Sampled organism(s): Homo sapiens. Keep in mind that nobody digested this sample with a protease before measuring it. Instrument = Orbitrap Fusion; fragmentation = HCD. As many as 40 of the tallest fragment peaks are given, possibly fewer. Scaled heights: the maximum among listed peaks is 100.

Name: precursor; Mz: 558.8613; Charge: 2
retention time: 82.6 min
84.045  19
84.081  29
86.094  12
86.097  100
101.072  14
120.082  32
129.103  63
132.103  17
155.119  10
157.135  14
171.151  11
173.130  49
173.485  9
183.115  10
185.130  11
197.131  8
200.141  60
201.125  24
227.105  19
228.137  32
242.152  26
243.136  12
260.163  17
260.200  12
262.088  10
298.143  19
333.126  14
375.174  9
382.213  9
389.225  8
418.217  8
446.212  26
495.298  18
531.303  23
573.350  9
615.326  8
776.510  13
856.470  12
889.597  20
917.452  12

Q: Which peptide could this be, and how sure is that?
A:
1. NILKQIFKL (secure)

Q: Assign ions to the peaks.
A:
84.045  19 immonium Q-NH3
84.081  29 immonium K-NH3
86.094  12 ?
86.097  100 immonium L/I
101.072  14 immonium Q
120.082  32 immonium F
129.103  63 ?
132.103  17 y1+
155.119  10 ?
157.135  14 ?
171.151  11 ?
173.130  49 ?
173.485  9 ?
183.115  10 ?
185.130  11 ?
197.131  8 ?
200.141  60 a2+
201.125  24 ?
227.105  19 ?
228.137  32 b2+
242.152  26 ?
243.136  12 ?
260.163  17 ?
260.200  12 y2+
262.088  10 ?
298.143  19 ?
333.126  14 ?
375.174  9 ?
382.213  9 ?
389.225  8 int. QIF
418.217  8 ?
446.212  26 ?
495.298  18 ?
531.303  23 ?
573.350  9 ?
615.326  8 ?
776.510  13 y6+
856.470  12 ?
889.597  20 y7+
917.452  12 ?

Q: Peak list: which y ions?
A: y1, y2, y6 and y7.

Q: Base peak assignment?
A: The ion immonium L/I accounts for m/z 86.097: the immonium ion of leucine or isoleucine.

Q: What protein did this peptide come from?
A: Inositol 1,4,5-trisphosphate-gated calcium channel ITPR1 (ITPR1, Q14643), residues 514 to 522.

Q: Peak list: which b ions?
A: b2.